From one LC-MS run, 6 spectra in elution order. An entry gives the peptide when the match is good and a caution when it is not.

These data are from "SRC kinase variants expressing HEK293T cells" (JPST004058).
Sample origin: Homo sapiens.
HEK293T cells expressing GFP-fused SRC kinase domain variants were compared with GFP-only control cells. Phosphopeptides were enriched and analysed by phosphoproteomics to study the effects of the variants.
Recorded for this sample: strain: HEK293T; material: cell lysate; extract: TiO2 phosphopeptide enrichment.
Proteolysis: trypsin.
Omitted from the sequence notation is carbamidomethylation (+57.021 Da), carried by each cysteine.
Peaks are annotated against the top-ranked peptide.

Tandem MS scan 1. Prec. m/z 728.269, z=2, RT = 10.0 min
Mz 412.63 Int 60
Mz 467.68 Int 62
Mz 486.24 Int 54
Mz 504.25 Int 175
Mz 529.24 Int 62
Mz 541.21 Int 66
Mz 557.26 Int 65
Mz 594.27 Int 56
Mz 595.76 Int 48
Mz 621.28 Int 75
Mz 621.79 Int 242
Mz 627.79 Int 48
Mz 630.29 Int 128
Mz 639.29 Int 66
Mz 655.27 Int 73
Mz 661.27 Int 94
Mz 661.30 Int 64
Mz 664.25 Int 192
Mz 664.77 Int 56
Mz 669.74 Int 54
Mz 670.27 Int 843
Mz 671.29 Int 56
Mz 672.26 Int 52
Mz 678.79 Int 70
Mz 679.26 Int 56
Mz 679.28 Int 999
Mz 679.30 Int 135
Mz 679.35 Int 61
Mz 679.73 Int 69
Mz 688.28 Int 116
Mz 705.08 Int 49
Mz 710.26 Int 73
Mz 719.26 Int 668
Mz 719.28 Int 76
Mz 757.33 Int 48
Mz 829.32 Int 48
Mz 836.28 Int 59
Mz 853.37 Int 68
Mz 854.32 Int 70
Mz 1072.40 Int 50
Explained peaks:
504.25: y4
829.32: y7 +ASS[Phospho]
486.24: y4-H2O
1072.40: y10-H3PO4
529.24: b5-H3PO4
854.32: b8-H3PO4
679.28: prec-H3PO4++
719.26: prec-H2O++
Peptide: ERSSS[Phospho]ASS[Phospho]PEMK (prob. 0.25); alternatively ERS[Phospho]SSASS[Phospho]PEMK (prob. 0.20); alternatively ERSS[Phospho]SASS[Phospho]PEMK (prob. 0.20); alternatively ERSSS[Phospho]AS[Phospho]SPEMK (prob. 0.05)
The peaks do not settle the modification site.

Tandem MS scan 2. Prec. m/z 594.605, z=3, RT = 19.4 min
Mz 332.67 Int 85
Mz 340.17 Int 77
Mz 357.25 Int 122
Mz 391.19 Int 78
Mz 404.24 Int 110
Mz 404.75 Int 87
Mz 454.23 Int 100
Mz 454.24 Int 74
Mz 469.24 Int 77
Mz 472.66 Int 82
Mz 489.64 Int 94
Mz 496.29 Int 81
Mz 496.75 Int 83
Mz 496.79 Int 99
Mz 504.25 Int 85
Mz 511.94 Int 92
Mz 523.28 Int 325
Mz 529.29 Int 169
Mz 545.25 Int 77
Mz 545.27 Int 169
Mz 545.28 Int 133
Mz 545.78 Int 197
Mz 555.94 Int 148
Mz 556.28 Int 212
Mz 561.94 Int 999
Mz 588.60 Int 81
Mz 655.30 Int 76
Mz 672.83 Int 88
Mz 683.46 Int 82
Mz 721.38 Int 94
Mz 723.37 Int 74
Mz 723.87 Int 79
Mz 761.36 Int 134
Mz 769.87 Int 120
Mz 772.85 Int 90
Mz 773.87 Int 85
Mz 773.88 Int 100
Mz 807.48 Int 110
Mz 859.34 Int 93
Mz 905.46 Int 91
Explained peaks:
357.25: y3 +PLK
905.46: y8
496.75: y9++ +S
545.27: y10++ +P
807.48: y8-H3PO4
404.24: y8-H3PO4++
496.29: y10-H3PO4++
672.83: y13-H3PO4++
723.37: y14-H3PO4++
773.88: y15-H3PO4++
859.34: b8-H2O
561.94: prec-H3PO4+++
588.60: prec-H2O+++
496.79: y10-H3PO4++ iso1
545.78: y10++ iso1
723.87: y14-H3PO4++ iso1
Peptide: HTTSVS[Phospho]PSPAGRS[Phospho]PLK (prob. 0.65); alternatively HTTS[Phospho]VSPSPAGRS[Phospho]PLK (prob. 0.20)
The peaks do not settle the modification site.

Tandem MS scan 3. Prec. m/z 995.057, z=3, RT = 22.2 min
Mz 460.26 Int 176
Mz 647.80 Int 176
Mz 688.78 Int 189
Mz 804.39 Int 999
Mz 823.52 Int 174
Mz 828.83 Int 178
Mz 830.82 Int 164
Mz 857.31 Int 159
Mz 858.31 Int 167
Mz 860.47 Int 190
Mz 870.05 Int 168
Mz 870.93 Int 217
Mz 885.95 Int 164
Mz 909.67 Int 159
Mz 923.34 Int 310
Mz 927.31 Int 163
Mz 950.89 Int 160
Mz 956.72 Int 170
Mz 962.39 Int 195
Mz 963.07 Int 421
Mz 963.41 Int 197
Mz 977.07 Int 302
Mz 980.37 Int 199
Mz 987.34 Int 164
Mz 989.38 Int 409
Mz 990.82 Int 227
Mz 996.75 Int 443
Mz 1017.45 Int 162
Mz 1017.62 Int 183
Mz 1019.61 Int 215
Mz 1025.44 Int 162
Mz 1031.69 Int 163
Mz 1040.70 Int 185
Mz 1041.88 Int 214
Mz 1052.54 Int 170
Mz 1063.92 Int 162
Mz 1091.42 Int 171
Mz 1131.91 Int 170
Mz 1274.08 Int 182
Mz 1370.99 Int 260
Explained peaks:
923.34: y17-NH3++
962.39: prec-H3PO4+++
989.38: prec-NH3+++
Peptide: MEIDESNAGSSKEEAGETS[Phospho]PADES[Phospho]GAPK (prob. 0.25); alternatively MEIDESNAGSSKEEAGET[Phospho]S[Phospho]PADESGAPK (prob. 0.05); alternatively MEIDES[Phospho]NAGSSKEEAGETS[Phospho]PADESGAPK (prob. 0.05); alternatively MEIDESNAGSSKEEAGET[Phospho]SPADES[Phospho]GAPK (prob. 0.05)
The peaks do not settle the modification site.

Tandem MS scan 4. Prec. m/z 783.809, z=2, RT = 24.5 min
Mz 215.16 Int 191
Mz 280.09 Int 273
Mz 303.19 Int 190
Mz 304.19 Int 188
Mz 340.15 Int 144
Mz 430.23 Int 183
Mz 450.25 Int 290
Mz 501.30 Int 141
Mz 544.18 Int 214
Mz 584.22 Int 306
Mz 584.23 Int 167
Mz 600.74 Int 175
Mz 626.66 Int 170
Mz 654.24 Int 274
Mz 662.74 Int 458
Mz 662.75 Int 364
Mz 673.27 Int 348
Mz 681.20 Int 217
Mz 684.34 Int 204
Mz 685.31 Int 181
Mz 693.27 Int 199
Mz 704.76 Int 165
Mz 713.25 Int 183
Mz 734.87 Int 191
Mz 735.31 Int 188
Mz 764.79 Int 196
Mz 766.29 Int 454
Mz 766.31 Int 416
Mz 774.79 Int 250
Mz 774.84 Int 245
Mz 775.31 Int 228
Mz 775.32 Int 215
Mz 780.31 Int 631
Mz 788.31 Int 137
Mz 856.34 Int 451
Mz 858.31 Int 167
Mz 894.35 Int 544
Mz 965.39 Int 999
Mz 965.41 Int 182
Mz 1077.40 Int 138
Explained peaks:
450.25: y3 +FQR
693.27: y4 +Y[Phospho]
780.31: y5 +S
894.35: y6 +N
965.39: y7 +A
662.74: y10++ +DDE
673.27: b6
1077.40: y8-NH3
654.24: y10-NH3++
340.15: b3-H2O
584.22: b5-H2O
856.34: b8-H2O
775.31: prec-NH3++
Peptide: EIDDEANSY[Phospho]FQR (prob. 0.99)

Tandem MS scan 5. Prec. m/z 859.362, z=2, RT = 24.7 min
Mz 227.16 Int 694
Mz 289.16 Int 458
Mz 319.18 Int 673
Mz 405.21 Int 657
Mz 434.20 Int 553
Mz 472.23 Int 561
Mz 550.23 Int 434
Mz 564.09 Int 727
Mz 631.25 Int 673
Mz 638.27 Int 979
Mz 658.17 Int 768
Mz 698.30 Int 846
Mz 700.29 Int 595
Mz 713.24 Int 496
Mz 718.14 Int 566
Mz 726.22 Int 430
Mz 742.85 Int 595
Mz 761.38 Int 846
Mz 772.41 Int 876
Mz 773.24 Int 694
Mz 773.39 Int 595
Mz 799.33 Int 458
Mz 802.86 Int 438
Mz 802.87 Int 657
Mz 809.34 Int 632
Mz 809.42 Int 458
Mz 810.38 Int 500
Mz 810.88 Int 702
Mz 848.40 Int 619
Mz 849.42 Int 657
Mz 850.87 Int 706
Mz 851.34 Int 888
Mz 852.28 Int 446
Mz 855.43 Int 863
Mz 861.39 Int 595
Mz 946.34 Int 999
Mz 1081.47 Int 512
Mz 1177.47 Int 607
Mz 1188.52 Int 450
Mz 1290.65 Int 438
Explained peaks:
319.18: y3 +GSR
434.20: y4 +D
772.41: y7 +PLQ
1081.47: y9 +QT[Phospho]
550.23: b5
946.34: b8 +SQT[Phospho]
855.43: y8-H3PO4
810.38: prec-H3PO4++
850.87: prec-NH3++
810.88: prec-H3PO4++ iso1
Peptide: TPMYGSQT[Phospho]PLQDGSR (prob. 0.65); alternatively T[Phospho]PMYGSQTPLQDGSR (prob. 0.10); alternatively TPMY[Phospho]GSQTPLQDGSR (prob. 0.10)
The peaks do not settle the modification site.

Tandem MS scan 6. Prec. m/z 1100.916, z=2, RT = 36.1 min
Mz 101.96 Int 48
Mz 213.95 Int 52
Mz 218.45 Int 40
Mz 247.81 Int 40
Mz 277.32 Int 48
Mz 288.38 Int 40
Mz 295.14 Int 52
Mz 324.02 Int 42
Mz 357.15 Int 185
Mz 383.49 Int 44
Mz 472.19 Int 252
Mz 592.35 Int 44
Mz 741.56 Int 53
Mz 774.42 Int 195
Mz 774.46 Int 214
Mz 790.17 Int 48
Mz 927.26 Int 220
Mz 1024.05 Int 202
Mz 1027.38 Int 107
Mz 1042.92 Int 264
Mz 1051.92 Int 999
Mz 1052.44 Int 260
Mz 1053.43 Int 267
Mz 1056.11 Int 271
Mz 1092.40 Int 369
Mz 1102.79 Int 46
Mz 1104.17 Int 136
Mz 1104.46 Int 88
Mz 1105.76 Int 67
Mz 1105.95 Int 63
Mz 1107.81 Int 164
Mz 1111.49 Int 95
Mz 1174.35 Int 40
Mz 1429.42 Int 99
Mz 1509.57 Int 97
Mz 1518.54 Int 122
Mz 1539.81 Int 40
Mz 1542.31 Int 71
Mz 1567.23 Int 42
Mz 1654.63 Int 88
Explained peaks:
1111.49: y8
357.15: b3 +MPQ
472.19: b4 +D
1654.63: y13-H2O
1051.92: prec-H3PO4++
1092.40: prec-NH3++
Peptide: MPQDGSDDEDEEWPT[Phospho]LEK (prob. 0.55)